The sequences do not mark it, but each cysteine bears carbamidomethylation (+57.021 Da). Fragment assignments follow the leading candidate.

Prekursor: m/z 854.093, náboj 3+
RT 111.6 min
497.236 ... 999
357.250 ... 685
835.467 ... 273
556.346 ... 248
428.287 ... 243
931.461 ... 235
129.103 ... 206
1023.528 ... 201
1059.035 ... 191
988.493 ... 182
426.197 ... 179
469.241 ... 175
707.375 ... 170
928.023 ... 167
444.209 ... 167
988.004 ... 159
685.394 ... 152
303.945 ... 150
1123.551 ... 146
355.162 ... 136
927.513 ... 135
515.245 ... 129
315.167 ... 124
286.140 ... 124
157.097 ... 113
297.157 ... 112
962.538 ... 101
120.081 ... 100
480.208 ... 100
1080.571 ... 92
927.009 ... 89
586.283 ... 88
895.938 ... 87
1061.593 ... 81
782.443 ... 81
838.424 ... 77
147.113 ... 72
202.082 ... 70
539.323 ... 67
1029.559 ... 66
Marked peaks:
mz,ion
497.236,b5-H2O
931.461,y17²⁺
129.103,y1-H2O
1023.528,y19²⁺
1059.035,y20²⁺
426.197,b4-H2O
444.209,b4
988.004,y18²⁺
1123.551,y21²⁺
515.245,b5
315.167,b3
297.157,b3-H2O
586.283,b6
895.938,y16²⁺
838.424,y15²⁺
147.113,y1
202.082,b2
Top candidate: (+43.01)-ASLEAAIADAEQRGEMAIKDAQTK (35%)
Observed mass: 2559.257 Da

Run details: The sample was prepared from Mus musculus. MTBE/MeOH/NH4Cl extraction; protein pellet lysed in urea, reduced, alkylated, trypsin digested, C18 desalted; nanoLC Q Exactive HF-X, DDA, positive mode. Conditions of this sample: genotype: wild type; health: healthy. The peptides come from proteins digested with trypsin. Precursors were fragmented using HCD; instrument: Q Exactive HF-X.